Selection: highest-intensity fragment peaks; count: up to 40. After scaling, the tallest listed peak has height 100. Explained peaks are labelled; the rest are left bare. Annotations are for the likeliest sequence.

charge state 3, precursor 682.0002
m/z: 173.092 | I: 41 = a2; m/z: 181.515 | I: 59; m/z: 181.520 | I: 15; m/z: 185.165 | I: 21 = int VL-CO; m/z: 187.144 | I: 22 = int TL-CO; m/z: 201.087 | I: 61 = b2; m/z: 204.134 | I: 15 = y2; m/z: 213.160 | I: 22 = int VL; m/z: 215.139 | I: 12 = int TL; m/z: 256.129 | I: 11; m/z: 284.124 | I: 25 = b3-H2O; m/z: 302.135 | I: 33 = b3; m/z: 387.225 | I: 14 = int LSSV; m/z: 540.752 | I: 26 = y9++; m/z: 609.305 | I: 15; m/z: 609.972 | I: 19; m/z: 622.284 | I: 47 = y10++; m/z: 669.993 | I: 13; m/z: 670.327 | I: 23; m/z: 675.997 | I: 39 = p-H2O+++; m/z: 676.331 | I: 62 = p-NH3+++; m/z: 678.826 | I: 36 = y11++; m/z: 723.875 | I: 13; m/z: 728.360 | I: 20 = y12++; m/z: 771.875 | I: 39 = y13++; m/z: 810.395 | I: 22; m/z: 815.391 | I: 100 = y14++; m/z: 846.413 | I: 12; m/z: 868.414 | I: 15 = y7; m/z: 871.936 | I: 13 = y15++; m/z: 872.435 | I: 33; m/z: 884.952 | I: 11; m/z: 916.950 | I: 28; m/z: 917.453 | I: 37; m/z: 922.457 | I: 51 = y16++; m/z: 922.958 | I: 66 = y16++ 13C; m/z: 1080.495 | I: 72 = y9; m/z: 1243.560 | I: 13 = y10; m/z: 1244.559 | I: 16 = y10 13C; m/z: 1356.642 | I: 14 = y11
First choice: AETLSSVLYPDDRTYEGK - confident
Theoretical neutral mass: 2042.9797 Da
Error: -0.4 ppm
Explained intensity: 74%
Backbone bonds with an ion: 10 of 17
Stretches of unproven order: A1-E2, P10-D11, D12-E16, G17-K18

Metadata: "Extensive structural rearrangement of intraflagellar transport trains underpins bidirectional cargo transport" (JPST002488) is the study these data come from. Source organism: Chlamydomonas reinhardtii. The sample: strain: CC-4422 (dhc1b-3, mt+); genotype: dhc1b-3 temperature-sensitive dynein-2 heavy chain mutant; material: cilia; treatment: 34 °C for 10 hours, in situ DSSO cross-linking; medium: Tris-acetate-phosphate (TAP); extract: DSSO cross-linked peptides, size exclusion chromatography fraction; fraction: SEC C4. For digestion, trypsin was used. Spectra from Orbitrap Eclipse.